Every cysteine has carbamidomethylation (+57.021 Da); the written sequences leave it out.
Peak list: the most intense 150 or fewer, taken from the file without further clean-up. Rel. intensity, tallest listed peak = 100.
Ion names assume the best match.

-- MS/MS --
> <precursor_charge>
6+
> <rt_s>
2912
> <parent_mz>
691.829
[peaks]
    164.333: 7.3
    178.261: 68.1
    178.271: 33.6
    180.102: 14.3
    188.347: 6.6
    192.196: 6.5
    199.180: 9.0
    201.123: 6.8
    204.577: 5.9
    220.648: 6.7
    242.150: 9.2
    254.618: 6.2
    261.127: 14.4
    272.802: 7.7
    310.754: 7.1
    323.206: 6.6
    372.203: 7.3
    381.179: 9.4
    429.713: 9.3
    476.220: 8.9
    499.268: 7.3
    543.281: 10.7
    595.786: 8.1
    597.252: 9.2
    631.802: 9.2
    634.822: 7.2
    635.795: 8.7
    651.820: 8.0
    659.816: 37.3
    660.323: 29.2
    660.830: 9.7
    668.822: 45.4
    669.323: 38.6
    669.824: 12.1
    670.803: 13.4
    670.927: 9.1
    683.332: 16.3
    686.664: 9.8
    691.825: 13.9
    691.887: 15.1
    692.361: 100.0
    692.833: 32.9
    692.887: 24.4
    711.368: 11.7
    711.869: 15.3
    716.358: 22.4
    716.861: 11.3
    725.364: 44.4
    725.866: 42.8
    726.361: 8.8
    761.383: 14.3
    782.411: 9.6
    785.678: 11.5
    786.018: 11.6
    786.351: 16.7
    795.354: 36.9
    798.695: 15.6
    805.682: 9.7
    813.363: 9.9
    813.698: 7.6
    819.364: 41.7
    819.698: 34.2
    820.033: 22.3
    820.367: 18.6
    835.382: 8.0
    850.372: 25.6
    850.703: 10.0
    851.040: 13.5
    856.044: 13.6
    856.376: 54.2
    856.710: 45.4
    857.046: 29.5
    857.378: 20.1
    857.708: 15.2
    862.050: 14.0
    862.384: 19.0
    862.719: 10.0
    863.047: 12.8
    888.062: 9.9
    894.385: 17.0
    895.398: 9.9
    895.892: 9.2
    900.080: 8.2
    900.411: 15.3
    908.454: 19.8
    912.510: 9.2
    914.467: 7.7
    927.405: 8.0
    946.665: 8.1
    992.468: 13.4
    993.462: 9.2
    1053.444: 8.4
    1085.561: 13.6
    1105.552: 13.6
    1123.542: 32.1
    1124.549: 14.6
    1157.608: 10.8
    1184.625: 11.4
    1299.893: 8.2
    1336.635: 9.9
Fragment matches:
- 381.179: y3 +M[Oxidation]SK
- 597.252: y5 +TD
- 795.354: y7 +PT
- 1053.444: y9 +EE
- 894.385: y15++
- 785.678: y20+++
- 819.364: y21+++ +T
- 862.050: y22+++ +Q
- 1336.635: b13
- 668.822: b13++
- 725.364: b14++ +I
- 1123.542: b21++
- 862.384: y15-CH4SO++
- 595.786: b11-H2O++
- 631.802: b12-NH3++
- 659.816: b13-H2O++
- 716.358: b14-H2O++
- 691.825: precursor^6
- 242.150: int AGI
- 323.206: int KPP
- 660.323: b13-H2O++ M+1
- 660.830: b13-H2O++ M+2
- 669.323: b13++ M+1
- 669.824: b13++ M+2
- 716.861: b14-H2O++ M+1
- 725.866: b14++ M+1
- 726.361: b14++ M+2
- 786.018: y20+++ M+1
- 786.351: y20+++ M+2
- 819.698: y21+++ M+1
- 820.033: y21+++ M+2
- 820.367: y21+++ M+3
Match: ESKPPKPADEEAGIIQTSTEHIFSEQKDEEPTTDM[Oxidation]SK
Estimated confidence: very likely, 90%
PTMs: oxidation on M35; Formula: C175H277N45O69S; Bond coverage: 11 of 36; Protein match: Microtubule-associated protein (MAP2, A0A8I5R684); Protein positions: 541-577; Observed mass: 4144.930 Da; Residues the ladder does not order: E1-G13, S18-H21, F23-D28, P31-T32, T33-D34, M35-K37

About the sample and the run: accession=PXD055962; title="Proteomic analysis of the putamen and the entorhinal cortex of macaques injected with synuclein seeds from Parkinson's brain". The sample: organism: Papio (baboon). Digestion enzyme: trypsin. Fragment spectra were generated by HCD and measured on Orbitrap Fusion Lumos.